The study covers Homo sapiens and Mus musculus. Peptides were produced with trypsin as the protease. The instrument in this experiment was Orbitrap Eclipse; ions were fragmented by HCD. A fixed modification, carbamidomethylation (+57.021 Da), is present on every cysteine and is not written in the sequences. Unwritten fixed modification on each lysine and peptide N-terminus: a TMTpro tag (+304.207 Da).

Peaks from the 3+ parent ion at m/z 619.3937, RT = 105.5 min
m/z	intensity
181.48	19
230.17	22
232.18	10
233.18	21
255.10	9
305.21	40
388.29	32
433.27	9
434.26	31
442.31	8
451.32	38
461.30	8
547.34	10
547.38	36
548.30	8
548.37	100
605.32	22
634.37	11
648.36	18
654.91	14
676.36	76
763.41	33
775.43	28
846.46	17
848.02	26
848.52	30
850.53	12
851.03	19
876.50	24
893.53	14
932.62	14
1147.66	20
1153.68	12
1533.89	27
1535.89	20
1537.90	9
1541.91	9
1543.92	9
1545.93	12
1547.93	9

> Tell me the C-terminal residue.
Lysine (K).

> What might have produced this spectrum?
ELSELKPK
Assignment confidence: firm

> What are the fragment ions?
305.21 [tag ion] | 434.26 [b1] | 451.32 [y1] | 547.34 [b2] | 547.38 [y4 2+] | 548.37 [y2] | 634.37 [b3] | 654.91 [b6 2+] | 763.41 [b4] | 876.50 [b5]

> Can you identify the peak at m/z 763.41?
The peak at m/z 763.41 comes from b4, that is, the first 4 residues (ELSE), charge 1+.

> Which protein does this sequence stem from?
Cysteine and histidine-rich domain-containing protein 1 (Chordc1, Q9D1P4, Mus musculus), residues 84 to 91.